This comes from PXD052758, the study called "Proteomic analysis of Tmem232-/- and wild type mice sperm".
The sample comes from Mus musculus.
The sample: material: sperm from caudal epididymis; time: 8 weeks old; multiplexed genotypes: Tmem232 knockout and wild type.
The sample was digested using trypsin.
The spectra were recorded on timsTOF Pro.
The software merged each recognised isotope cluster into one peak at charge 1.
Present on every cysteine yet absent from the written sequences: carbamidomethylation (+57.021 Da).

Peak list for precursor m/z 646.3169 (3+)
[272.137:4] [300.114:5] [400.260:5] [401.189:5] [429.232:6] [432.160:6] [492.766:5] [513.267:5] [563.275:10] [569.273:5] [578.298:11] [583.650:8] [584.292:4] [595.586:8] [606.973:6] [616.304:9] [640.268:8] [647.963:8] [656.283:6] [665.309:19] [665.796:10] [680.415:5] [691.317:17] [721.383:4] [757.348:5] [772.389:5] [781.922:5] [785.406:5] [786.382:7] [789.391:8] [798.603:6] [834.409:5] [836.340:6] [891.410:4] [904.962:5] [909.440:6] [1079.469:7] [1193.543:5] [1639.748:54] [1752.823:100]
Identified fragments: 1752.823 [y_13] | 1639.748 [y_12] | 665.309 [y_10 2+] | 691.317 [y_5] | 1079.469 [y_8] | 786.382 [y_6-H2O] | 432.160 [y_3-NH3] | 272.137 [y_2-NH3]
Candidates, best first:
1. AIIFYHICDIELCNR (90%)
Modifications: only the fixed ones
Elemental formula: C86H133N23O24S2
Backbone bonds with an ion: 5 of 14
Protein match: Predicted gene 1096 (Gm1096, A0ABA7IXB7)
Protein positions: 102-116
Protein's organism: Mus musculus
Neutral mass: 1935.929 Da
Stretches of unproven order: A1-I2, F4-Y5, H6-I7, C8-I10, E11-R15